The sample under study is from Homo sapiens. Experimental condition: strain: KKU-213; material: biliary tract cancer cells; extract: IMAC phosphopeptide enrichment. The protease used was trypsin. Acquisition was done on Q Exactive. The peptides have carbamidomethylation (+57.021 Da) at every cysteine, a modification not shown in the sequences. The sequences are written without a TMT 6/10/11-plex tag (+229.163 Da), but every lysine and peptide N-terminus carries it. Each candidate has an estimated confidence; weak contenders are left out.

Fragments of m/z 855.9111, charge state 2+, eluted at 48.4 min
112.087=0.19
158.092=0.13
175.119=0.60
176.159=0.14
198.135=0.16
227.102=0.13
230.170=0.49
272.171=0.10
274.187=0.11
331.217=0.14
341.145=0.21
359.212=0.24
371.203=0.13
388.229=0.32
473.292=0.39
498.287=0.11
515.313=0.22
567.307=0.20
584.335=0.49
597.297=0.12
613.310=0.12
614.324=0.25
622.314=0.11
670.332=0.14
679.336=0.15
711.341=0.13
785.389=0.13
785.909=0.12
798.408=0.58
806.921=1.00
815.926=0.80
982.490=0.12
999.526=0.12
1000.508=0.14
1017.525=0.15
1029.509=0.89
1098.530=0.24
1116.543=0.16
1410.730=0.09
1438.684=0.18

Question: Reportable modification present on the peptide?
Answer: Yes: phosphorylation on S3.

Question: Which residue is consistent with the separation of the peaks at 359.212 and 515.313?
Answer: The spacing comes out at 156.101. That corresponds to arginine (R), residue mass 156.101.

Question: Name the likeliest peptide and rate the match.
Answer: ERS[Phospho]PFGNPENVR
Conf.: 99%
Other candidates: nothing close

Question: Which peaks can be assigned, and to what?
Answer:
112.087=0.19 [immonium R-17]
158.092=0.13 [y1-17]
175.119=0.60 [y1]
176.159=0.14 [none]
198.135=0.16 [none]
227.102=0.13 [int PE]
230.170=0.49 [cleaved tag]
272.171=0.10 [none]
274.187=0.11 [y2]
331.217=0.14 [a1]
341.145=0.21 [int NPE]
359.212=0.24 [b1]
371.203=0.13 [y3-17]
388.229=0.32 [y3]
473.292=0.39 [none]
498.287=0.11 [b2-17]
515.313=0.22 [b2]
567.307=0.20 [none]
584.335=0.49 [b3-98]
597.297=0.12 [y5-17]
613.310=0.12 [b9-98(2+)]
614.324=0.25 [y5]
622.314=0.11 [none]
670.332=0.14 [b10-98(2+)]
679.336=0.15 [none]
711.341=0.13 [y6-17]
785.389=0.13 [y7]
785.909=0.12 [none]
798.408=0.58 [none]
806.921=1.00 [p-98(2+)]
815.926=0.80 [none]
982.490=0.12 [none]
999.526=0.12 [b7-98]
1000.508=0.14 [none]
1017.525=0.15 [none]
1029.509=0.89 [y9]
1098.530=0.24 [y10-98]
1116.543=0.16 [none]
1410.730=0.09 [none]
1438.684=0.18 [none]